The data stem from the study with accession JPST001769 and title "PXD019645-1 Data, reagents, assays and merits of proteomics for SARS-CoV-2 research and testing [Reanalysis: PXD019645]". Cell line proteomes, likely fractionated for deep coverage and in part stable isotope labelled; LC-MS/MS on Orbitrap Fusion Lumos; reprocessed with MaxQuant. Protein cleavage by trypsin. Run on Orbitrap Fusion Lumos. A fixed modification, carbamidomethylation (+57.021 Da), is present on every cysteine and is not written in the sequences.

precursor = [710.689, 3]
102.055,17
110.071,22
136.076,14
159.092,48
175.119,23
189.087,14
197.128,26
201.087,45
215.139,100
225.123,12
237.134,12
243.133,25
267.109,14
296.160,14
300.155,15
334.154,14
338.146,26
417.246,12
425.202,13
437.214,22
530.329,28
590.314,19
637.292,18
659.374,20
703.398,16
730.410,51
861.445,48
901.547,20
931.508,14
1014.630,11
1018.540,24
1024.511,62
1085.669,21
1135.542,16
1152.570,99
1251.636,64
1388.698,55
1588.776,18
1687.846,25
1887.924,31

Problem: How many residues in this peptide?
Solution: The peptide is 18 residues long.

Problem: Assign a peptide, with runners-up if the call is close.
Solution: ELAEVAEHVQYMAELIER
Posterior probability: 99%
Also possible: nothing close

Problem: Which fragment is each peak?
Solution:
- a1, 102.06
- imm. H, 110.07
- imm. Y, 136.08
- y1, 175.12
- internal AE, 201.09
- a2, 215.14
- b2-H2O, 225.12
- internal HV, 237.13
- b2, 243.13
- internal EH, 267.11
- b3-H2O, 296.16
- internal AEV, 300.16
- internal AEH, 338.15
- y3, 417.25
- b4-H2O, 425.20
- internal VAEH, 437.21
- y4, 530.33
- y5, 659.37
- y6, 730.41
- y7, 861.45
- y8, 1024.51
- y9-NH3, 1135.54
- y9, 1152.57
- y10, 1251.64
- y11, 1388.70
- y13, 1588.78
- y14, 1687.85
- y16, 1887.92

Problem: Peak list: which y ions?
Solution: y1, y3, y4, y5, y6, y7, y8, y9, y10, y11, y13, y14 and y16.